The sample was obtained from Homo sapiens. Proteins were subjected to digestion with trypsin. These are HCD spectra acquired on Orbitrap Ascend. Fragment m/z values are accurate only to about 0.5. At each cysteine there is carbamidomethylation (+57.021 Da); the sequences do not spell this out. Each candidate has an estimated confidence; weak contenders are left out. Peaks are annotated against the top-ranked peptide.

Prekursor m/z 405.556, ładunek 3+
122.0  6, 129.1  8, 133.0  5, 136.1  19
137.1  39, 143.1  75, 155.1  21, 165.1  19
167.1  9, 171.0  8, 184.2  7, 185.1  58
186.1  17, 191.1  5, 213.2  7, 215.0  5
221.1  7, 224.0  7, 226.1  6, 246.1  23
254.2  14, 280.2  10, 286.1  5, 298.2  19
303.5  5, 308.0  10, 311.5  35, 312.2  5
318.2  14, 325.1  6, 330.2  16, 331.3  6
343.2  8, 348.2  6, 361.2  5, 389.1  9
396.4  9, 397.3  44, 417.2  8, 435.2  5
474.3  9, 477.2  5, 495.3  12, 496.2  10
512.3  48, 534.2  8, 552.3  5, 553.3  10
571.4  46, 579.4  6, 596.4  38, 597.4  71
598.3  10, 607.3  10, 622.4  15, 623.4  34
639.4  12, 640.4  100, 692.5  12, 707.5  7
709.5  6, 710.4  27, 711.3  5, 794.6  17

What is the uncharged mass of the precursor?
1213.646 Da, found by subtracting 1.00728 from the m/z and multiplying the difference by 3.

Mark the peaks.
136.1 [immonium Y], 137.1 [y(1)-H2O], 155.1 [y(1)], 280.2 [a(2)], 286.1 [y(5)^2], 308.0 [b(2)], 318.2 [y(2)], 417.2 [y(3)], 474.3 [y(4)], 571.4 [y(5)], 707.5 [y(6)], 794.6 [y(7)]

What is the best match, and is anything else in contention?
FCLSK[+8.0142]PGVYK[+8.0142] [99%]